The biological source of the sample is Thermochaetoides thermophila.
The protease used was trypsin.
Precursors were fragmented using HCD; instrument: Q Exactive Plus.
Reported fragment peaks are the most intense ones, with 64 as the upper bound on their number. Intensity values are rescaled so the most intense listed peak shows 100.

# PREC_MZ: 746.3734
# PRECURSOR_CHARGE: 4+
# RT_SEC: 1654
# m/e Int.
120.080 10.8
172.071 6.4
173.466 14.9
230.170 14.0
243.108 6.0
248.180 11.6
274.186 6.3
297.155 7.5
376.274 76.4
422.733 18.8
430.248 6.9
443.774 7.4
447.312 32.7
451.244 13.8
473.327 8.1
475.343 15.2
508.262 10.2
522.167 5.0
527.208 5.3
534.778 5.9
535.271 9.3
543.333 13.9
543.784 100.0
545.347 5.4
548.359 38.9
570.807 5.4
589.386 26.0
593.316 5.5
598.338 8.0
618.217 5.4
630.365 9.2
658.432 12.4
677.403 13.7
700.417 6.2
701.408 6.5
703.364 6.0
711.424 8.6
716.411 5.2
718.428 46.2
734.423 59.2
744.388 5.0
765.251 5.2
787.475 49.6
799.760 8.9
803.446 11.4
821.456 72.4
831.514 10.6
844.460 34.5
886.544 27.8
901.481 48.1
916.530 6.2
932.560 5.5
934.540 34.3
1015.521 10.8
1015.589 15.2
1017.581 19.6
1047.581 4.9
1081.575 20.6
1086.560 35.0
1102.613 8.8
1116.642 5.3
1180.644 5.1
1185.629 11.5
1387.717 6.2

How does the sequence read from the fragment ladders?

The precursor at m/z 746.3734 with charge 4+ has a neutral mass of 2981.464 Da.

y-ion series, C-terminus onward, starting at 19.018 (water plus a proton):
y1 376.274: +357.256 = K(+229.16)
y2 447.312: +71.038 = A
y3 548.359: +101.047 = T
y4 677.403: +129.044 = E
y5 734.423: +57.020 = G
y6 821.456: +87.033 = S
y7 934.540: +113.084 = L/I
y8 1081.575: +147.035 = M(+15.99)
y9 1180.644: +99.069 = V
Step from the final y ion to the whole peptide (MH+): 1801.83 = an unread stretch

The b-ion series, read from the N-terminus, with a start of 1.007 (one proton):
b2 430.248: +429.241 = tentatively A + E, after taking off the terminal +229.16, order unknown
b3 543.333: +113.085 = L/I
b4 630.365: +87.032 = S
b6 844.460: +214.095 = tentatively D + V, order unknown
b7 901.481: +57.021 = G
b8 1015.521: +114.040 = N
b9 1086.560: +71.039 = A
b10 1185.629: +99.069 = V

Joining the ladders at b 1185.629 and y 1180.644: 617.21 = an unread stretch

That gives <429.241>LS<214.095>GNAV<617.21>VM[Oxidation]LSGETAK[TMT6plex]; these steps do not settle the rest. Each L may be isoleucine.

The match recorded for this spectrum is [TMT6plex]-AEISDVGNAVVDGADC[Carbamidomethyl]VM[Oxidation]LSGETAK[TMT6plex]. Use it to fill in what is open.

[TMT6plex]-AE accounts for the 429.241 gap (calc. 429.243).
DV accounts for the 214.095 gap (calc. 214.095).
VDGADC[Carbamidomethyl] accounts for the 617.21 gap (calc. 617.212).
Its calculated mass is 2981.473 Da, and the precursor gives 2981.464.

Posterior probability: 0.99
Fragment matches: 172.071 is internal-GN | 230.170 is tag ion | 243.108 is internal-GNA | 376.274 is y1 | 430.248 is b2 | 447.312 is y2 | 522.167 is internal-DC[Carbamidomethyl]VM[Oxidation] | 543.333 is b3 | 548.359 is y3 | 630.365 is b4 | 677.403 is y4 | 716.411 is y5-18 | 734.423 is y5 | 803.446 is y6-18 | 821.456 is y6 | 844.460 is b6 | 901.481 is b7 | 916.530 is y7-18 | 934.540 is y7 | 1015.521 is b8 | 1017.581 is y8-64 | 1081.575 is y8 | 1086.560 is b9 | 1116.642 is y9-64 | 1180.644 is y9 | 1185.629 is b10
Likely interfering peptide: [TMT6plex]-TITLEVESSDTIENVK[TMT6plex] (3+, m/z 746.08): 475.343 is y2 | 545.347 is b3 | 589.386 is y3 | 658.432 is b4 | 718.428 is y4 | 787.475 is b5 | 831.514 is y5 | 886.544 is b6 | 932.560 is y6 | 1015.589 is b7 | 1047.581 is y7 | 1102.613 is b8